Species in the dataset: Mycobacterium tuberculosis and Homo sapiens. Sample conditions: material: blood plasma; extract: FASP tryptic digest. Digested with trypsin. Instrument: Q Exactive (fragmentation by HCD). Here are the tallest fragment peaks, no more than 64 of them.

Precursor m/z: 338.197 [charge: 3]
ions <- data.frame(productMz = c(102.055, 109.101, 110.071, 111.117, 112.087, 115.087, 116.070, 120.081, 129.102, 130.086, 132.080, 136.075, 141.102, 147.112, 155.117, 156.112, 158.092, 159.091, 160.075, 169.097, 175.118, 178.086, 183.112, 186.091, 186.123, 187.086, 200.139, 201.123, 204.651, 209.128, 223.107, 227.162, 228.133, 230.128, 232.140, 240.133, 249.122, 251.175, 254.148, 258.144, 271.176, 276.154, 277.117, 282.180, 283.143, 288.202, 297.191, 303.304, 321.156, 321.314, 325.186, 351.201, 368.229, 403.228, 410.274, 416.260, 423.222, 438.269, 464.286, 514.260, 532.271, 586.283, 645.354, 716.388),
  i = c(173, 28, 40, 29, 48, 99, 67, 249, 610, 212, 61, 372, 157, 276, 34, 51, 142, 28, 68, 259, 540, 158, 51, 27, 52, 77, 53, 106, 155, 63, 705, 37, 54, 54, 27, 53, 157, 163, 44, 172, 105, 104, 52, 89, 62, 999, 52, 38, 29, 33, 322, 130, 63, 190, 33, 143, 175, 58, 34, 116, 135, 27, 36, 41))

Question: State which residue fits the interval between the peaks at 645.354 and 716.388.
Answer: Difference 71.034, in line with alanine (A) (residue mass 71.037).

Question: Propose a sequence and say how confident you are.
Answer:
1. AKPALEDLR (almost certain)

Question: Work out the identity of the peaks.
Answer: 288.202: y2; 175.118: y1; 403.228: y3; 102.055: Imm-E; 158.092: y1-NH3; 532.271: y4; 351.201: b4-NH3; 514.260: y4-H2O; 271.176: y2-NH3; 282.180: int PAL; 368.229: b4; 200.139: b2; 297.191: b3; 183.112: b2-NH3; 112.087: Imm-R-NH3; 716.388: y6; 645.354: y5; 464.286: b5-NH3; 410.274: int KPAL

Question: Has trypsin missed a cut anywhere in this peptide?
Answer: There are none.

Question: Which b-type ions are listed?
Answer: b2, b3 and b4.